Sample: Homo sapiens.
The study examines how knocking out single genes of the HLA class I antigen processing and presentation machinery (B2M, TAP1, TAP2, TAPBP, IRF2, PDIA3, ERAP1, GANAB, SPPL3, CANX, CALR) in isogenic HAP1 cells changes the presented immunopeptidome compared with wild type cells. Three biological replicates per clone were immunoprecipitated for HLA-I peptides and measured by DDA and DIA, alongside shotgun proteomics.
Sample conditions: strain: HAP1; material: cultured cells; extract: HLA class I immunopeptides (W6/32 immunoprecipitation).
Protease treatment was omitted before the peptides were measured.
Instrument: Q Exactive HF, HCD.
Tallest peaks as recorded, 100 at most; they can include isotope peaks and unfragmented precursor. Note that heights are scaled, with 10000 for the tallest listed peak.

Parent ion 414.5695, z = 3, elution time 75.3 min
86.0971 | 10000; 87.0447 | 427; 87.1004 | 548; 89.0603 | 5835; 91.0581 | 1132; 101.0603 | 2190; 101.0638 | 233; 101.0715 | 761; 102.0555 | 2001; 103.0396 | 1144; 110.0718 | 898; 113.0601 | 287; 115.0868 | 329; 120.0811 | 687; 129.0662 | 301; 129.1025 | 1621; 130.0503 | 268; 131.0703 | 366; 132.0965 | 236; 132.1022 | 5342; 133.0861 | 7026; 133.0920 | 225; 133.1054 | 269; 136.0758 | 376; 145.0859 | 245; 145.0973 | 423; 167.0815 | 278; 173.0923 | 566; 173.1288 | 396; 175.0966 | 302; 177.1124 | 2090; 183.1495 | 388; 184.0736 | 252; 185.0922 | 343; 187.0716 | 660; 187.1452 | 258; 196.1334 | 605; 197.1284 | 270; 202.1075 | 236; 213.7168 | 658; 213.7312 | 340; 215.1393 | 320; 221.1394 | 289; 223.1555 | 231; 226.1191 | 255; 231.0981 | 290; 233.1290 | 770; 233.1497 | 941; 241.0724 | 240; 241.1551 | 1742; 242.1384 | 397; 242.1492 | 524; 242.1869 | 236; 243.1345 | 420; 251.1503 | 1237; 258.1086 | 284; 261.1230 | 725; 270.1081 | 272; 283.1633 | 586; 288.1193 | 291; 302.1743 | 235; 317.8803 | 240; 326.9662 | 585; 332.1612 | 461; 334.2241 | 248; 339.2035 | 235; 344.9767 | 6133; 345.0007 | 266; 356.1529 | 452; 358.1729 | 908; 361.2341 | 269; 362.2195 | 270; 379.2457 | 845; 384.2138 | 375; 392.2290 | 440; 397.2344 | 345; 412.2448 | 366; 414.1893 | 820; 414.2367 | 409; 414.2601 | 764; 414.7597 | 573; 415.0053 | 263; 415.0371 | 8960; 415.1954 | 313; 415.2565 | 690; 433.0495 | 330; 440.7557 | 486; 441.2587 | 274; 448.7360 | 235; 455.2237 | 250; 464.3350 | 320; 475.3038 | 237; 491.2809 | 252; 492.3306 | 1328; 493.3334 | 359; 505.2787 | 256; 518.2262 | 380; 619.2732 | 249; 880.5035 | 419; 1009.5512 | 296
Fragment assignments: 132.1022 (y1+ +L); 233.1497 (y2+ +T); 242.1869 (b2+ +KL); 379.2457 (b3+ +H); 492.3306 (b4+ +I); 412.2448 (b7++ +PYA); 880.5035 (b8+ +G); 440.7557 (b8++); 1009.5512 (b9+ +E); 505.2787 (b9++); 215.1393 (y2-H2O+); 361.2341 (b3-H2O+); 362.2195 (b3-NH3+); 475.3038 (b4-NH3+); 464.3350 (a4+); 258.1086 (int. AGE); 270.1081 (int. GET-H2O); 288.1193 (int. GET); 332.1612 (int. PYA); 518.2262 (int. PYAGE); 619.2732 (int. PYAGET); 86.0971 (imm. L/I); 102.0555 (imm. E); 110.0718 (imm. H); 136.0758 (imm. Y); 87.1004 (imm. L/I 13C); 133.1054 (y1+ 13C); 441.2587 (b8++ 13C); 493.3334 (b4+ 13C)
Peptide: KLHIPYAGETL
Confidence in the match: 99%
Mods: none
Theoretical neutral mass: 1240.6816 Da
Precursor mass error: +4.1 ppm
Explained intensity: 31%
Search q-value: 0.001
Protein match: BRISC and BRCA1-A complex member 2 (BABAM2, Q9NXR7)
Species: Homo sapiens
Neutral mass: 1240.687 Da